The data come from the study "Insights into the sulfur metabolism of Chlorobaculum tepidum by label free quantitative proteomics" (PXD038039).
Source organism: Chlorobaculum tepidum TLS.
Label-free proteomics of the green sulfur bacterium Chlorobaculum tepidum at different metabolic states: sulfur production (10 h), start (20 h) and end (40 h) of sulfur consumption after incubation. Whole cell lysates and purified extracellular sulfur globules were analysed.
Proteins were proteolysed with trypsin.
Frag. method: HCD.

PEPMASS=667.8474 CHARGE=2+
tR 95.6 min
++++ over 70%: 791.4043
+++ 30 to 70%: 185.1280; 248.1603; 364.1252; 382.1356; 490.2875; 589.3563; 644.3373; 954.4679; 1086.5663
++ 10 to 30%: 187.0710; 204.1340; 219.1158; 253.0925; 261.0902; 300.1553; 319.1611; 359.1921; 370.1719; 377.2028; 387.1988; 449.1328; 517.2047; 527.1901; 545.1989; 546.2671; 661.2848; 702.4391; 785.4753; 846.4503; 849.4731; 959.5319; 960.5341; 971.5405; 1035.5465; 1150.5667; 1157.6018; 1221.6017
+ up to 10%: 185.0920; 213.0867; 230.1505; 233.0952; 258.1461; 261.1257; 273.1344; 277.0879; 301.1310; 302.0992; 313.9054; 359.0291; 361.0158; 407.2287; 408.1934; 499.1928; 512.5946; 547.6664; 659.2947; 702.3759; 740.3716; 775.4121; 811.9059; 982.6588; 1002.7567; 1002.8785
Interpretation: LADGEM(ox)LVLETK, probability 0.99
Elemental formula: C57H99N13O21S | Calculated monoisotopic mass: 1333.6799 Da | Share of listed intensity explained: 36% | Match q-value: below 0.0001 | From protein: Type III restriction enzyme, res subunit (CT1730, Q8KBQ4) | Protein positions: 879-890 | Taxon: Chlorobaculum tepidum
Peak annotations:
y2	248.16
y3	377.20
y4	490.29
y5	589.36
y6	702.44
y7	849.47
y9	1035.55
y10	1150.57
y11	1221.60
b2	185.13
b3	300.16
y2-H2O	230.15
y3-H2O	359.19
y7-CH4SO	785.48
y9-CH4SO	971.54
y10-CH4SO	1086.57
y11-CH4SO	1157.60
DGE internal	302.10
DGEM(ox) internal	449.13